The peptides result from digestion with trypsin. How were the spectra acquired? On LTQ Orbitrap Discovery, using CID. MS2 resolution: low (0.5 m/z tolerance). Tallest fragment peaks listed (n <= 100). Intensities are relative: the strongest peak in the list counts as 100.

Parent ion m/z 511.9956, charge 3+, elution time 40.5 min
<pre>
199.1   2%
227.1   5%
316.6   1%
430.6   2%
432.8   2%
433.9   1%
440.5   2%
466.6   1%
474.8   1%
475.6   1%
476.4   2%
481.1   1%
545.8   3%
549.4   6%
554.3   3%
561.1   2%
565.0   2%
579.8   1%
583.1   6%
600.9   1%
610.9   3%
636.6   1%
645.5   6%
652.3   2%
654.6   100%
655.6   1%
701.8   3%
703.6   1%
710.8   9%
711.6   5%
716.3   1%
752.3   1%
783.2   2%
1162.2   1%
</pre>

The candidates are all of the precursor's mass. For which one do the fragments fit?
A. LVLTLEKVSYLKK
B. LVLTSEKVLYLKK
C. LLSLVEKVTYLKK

Candidate C. b and y ions that find a matching peak: 3 for A, 2 for B and 9 for C.

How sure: 0.99
Fragment matches: y9++ at 554.3; y10++ at 610.9; y11++ at 654.6; y12++ at 710.8; b2 at 227.1; y11-H2O++ at 645.5; y12-H2O++ at 701.8; a2 at 199.1